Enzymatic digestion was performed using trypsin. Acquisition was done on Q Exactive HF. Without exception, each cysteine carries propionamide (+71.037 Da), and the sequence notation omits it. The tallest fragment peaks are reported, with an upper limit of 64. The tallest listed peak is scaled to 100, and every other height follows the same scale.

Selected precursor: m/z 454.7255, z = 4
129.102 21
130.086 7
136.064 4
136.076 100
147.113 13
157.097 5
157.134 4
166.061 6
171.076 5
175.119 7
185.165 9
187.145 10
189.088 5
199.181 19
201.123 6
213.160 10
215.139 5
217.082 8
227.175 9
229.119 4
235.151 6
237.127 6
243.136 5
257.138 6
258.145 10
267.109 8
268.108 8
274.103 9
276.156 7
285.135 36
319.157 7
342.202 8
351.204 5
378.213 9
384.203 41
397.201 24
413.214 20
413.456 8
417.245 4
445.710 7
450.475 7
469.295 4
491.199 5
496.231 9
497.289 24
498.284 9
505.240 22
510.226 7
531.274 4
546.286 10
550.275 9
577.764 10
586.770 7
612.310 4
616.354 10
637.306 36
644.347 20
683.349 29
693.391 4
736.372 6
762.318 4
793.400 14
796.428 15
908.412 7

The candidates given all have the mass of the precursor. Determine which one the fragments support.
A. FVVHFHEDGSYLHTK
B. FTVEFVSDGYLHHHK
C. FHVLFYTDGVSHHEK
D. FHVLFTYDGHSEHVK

The answer is C, FHVLFYTDGVSHHEK. Matches (b and y ions) = 2 for A, 1 for B, 14 for C and 10 for D.

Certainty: 99%
Identified fragments: y1-H2O 129.102, y1-NH3 130.086, Y immonium 136.076, y1 147.113, int. GV 157.097, int. VL-CO 185.165, int. TD-CO 189.088, int. VL 213.160, int. TD 217.082, a2 257.138, y2-H2O 258.145, int. HE 267.109, int. TDG 274.103, y2 276.156, b2 285.135, y5²⁺ 319.157, b3 384.203, y7²⁺ 397.201, y3 413.214, y8-H2O²⁺ 445.710, a4 469.295, int. SHHE 491.199, y9-H2O²⁺ 496.231, b4 497.289, y9²⁺ 505.240, y4 550.275, y10-H2O²⁺ 577.764, y10²⁺ 586.770, y5 637.306, y6 736.372, y7 793.400